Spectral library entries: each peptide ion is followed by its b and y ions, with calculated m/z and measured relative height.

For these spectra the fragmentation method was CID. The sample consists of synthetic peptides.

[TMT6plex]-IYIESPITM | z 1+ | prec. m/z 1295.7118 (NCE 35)
835.476:999 b5|748.444:769 b4|1146.661:549 b8|1045.613:519 b7|619.402:290 b3|
506.318:280 b2|932.529:60 b6|953.465:40 y8|461.243:20 y4|548.275:10 y5

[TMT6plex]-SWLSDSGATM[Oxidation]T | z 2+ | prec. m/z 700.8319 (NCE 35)
1033.515:999 b8|616.366:760 b3|1134.563:760 b9|368.149:440 y3|583.239:360 y6|
818.425:360 b5|785.298:320 y8|905.457:280 b6|267.101:240 y2|503.282:200 b2|
898.382:160 y9|496.207:120 y5|962.478:120 b7

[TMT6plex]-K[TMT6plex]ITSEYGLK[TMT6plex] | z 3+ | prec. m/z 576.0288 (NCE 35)
509.321:999 b5^2|546.381:879 y3|619.363:829 b7^2|709.445:669 y4|590.853:579 b6^2|
376.276:470 y1|401.284:440 b3^2|675.905:370 b8^2|350.760:250 b2^2|489.360:240 y2|
444.800:230 b4^2|925.519:230 y6|294.218:220 b1^2|1026.567:150 y7|838.487:130 y5|
1017.634:110 b5|1139.651:80 y8|587.428:70 b1|700.512:50 b2|801.560:50 b3|
463.263:40 y6^2|888.592:40 b4|1237.719:40 b7|1350.803:40 b8|1180.698:30 b6|
188.642:20 y1^2|355.226:10 y4^2

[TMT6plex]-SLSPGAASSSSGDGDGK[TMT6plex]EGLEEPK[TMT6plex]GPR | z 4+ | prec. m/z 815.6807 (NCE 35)
585.677:999 y12^3|643.026:629 y14^3|878.012:190 y12^2|392.256:180 y5^2|606.351:180 y9^2|
456.777:160 y6^2|742.430:150 b6|915.135:150 y24^3|1093.576:140 y17^2|1333.643:140 b13|
517.318:130 b3|964.036:130 y14^2|671.393:110 b5|1050.060:100 y16^2|1505.692:100 b15|
783.504:90 y5|1029.201:90 b26^3|1174.584:90 b21^2|1180.608:90 y19^2|1239.106:90 b22^2|
944.146:80 y25^3|1025.010:80 b18^2|758.397:70 y18^3|1137.092:70 y18^2|1224.124:70 y20^2|
430.286:60 b2|787.408:60 y19^3|700.376:50 y16^3|840.098:50 y21^3|900.499:50 b8|
447.584:40 y10^3|996.850:40 b25^3|1372.199:40 y24^2|729.387:30 y17^3|981.840:30 y26^3|
1021.550:30 y15^2|1041.589:30 y7|1259.643:30 y21^2|317.202:20 b1|521.298:20 y7^2|
681.369:20 y15^3|849.501:20 y11^2|882.784:20 y23^3|912.546:20 y6|960.489:20 b17^2|
987.531:20 b9|1211.695:20 y9|329.193:10 y3|577.840:10 y8^2|977.843:10 b24^3|
1110.063:10 b20^2|1340.737:10 y10|1390.665:10 b14|1472.257:10 y26^2

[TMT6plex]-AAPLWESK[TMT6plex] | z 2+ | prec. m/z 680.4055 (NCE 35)
988.567:999 y6|372.244:440 b2|301.207:360 b1|463.308:350 y2|376.276:340 y1|
1059.604:240 y7|778.430:220 y4|897.503:220 b6|592.350:200 y3|984.535:190 b7|
582.381:130 b4|768.461:110 b5|891.514:60 y5|494.787:30 y6^2|530.305:30 y7^2|
469.297:20 b3

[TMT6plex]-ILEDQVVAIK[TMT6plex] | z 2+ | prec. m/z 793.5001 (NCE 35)
700.408:999 b4|886.592:599 y6|560.397:549 y3|927.535:509 b6|659.465:470 y4|
376.276:420 y1|1026.603:390 b7|1097.640:350 b8|828.466:340 b5|1243.746:340 y9|
489.360:320 y2|1001.619:270 y7|343.254:250 b1|585.381:250 b3|1210.724:240 b9|
758.534:200 y5|1130.662:200 y8|456.338:180 b2|443.800:20 y6^2

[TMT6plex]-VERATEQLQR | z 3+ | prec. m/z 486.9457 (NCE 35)
642.859:999 b9^2|458.281:939 b2|578.830:659 b8^2|522.288:559 b7^2|544.320:509 y4|
501.278:350 y8^2|307.695:320 b3^2|175.119:270 y1|416.262:250 y3|673.363:180 y5|
329.239:170 b1|565.799:160 y9^2|845.448:160 y7|303.178:110 y2|774.410:100 y6|
393.737:90 b5^2|343.213:40 b4^2|423.227:40 y7^2|1043.568:30 b7|1156.652:30 b8|
272.664:20 y4^2|387.709:20 y6^2|685.419:20 b4|1130.591:20 y9|208.634:10 y3^2|
786.467:10 b5

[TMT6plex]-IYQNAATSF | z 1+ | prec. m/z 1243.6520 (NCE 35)
890.493:999 b6|991.541:959 b7|819.456:749 b5|1078.573:659 b8|748.419:470 b4|
634.376:250 b3|506.318:140 b2|901.405:50 y8|738.342:20 y7

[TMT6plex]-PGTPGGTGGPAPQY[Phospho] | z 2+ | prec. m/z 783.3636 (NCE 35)
487.159:999 y3|1079.568:979 b11|1081.435:160 y11|485.292:120 b3|655.249:80 y5|
911.478:80 b9|712.270:70 y6|769.292:70 y7|797.435:60 b7|854.457:60 b8|
696.388:40 b6|390.106:20 y2|639.366:20 b5|870.339:20 y8|927.361:10 y9|
1008.531:10 b10

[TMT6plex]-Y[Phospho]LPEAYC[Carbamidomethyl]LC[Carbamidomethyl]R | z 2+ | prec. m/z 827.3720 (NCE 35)
1068.460:999 y8|842.365:839 y6|812.379:679 b4|473.200:569 b1|586.284:539 b2|
1181.544:420 y9|1046.480:330 b6|771.328:320 y5|883.416:310 b5|608.264:240 y4|
1206.510:120 b7|591.276:110 y9^2|1319.594:110 b8|1479.625:110 b9|448.234:80 y3|
971.407:70 y7|335.150:60 y2|683.337:40 b3|386.167:20 y5^2|534.734:20 y8^2

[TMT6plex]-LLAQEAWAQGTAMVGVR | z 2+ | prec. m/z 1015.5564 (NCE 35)
1246.636:999 y12|784.477:989 b5|855.514:989 b6|989.520:919 y10|1175.599:888 y11|
1574.774:818 y15|1375.679:646 y13|790.424:596 y8|1041.593:596 b7|1687.858:565 y16|
1112.630:555 b8|1503.737:535 y14|527.375:525 b3|918.483:515 y9|456.338:504 b2|
655.434:484 b4|1240.689:424 b9|343.254:373 b1|1699.904:212 b14|561.318:172 y5|
1297.710:151 b10|632.355:131 y6|1398.758:131 b11|1469.795:131 b12|1600.835:131 b13|
1855.994:131 b16|733.403:111 y7|331.209:101 y3|430.277:91 y4|787.891:61 y15^2|
1756.925:61 b15|844.433:50 y16^2|395.716:10 y8^2|588.303:10 y11^2|752.372:10 y14^2

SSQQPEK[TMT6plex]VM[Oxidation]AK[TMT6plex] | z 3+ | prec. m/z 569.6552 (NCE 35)
638.889:999 y7^2|557.309:170 b8^2|702.918:130 y8^2|594.348:120 y3|376.276:110 y1|
431.188:110 b4|447.313:100 y2|630.826:90 b9^2|507.775:70 b7^2|525.841:70 y5^2|
666.345:60 b10^2|693.417:60 y4|303.130:20 b3|657.284:20 b6|766.947:20 y9^2

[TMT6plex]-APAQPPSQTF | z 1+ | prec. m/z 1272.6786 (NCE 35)
676.330:999 y6|972.479:480 y9|597.356:410 b4|1006.552:130 b8|1107.600:110 b9|
469.297:40 b3|579.277:30 y5|804.389:30 y7|878.493:30 b7|694.409:20 b5

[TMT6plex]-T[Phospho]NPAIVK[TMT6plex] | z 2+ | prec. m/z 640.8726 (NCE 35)
756.518:999 y5|870.561:839 y6|411.184:380 b1|376.276:360 y1|475.344:350 y2|
525.227:310 b2|905.469:170 b6|806.401:160 b5|588.428:140 y3|659.465:60 y4|
693.317:50 b4|622.280:30 b3|330.236:10 y4^2|378.763:10 y5^2